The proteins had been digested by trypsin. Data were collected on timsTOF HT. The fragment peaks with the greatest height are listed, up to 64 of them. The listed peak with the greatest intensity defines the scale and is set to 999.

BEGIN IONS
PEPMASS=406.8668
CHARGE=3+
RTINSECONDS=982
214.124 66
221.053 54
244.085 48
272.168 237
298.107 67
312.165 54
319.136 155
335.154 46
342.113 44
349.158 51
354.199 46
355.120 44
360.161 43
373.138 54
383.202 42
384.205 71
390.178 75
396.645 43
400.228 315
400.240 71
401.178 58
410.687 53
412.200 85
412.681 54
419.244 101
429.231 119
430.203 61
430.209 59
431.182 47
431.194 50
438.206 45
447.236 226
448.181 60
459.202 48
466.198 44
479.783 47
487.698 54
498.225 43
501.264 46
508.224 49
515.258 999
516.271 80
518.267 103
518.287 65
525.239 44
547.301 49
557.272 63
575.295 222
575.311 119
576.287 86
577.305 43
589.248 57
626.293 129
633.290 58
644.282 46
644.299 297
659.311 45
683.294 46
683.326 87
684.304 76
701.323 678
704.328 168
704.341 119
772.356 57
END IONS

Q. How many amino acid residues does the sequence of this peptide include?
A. 11 amino acid residues.

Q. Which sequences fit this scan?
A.
  KNGFAGEDQPR: confident

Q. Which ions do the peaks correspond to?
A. 272.168 is y2 | 400.228 is y3 | 515.258 is y4 | 644.299 is y5 | 701.323 is y6 | 772.356 is y7 | 447.236 is b4 | 518.267 is b5 | 575.295 is b6 | 704.341 is b7 | 383.202 is y3-NH3 | 498.225 is y4-NH3 | 626.293 is y5-H2O | 684.304 is y6-NH3 | 429.231 is b4-H2O | 430.209 is b4-NH3 | 401.178 is b8-H2O++ | 419.244 is a4 | 547.301 is a6 | 373.138 is internal-EDQ | 390.178 is internal-NGFA

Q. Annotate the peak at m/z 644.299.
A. You are looking at y5 at m/z 644.299, which corresponds to the last 5 residues (EDQPR), charge 1+.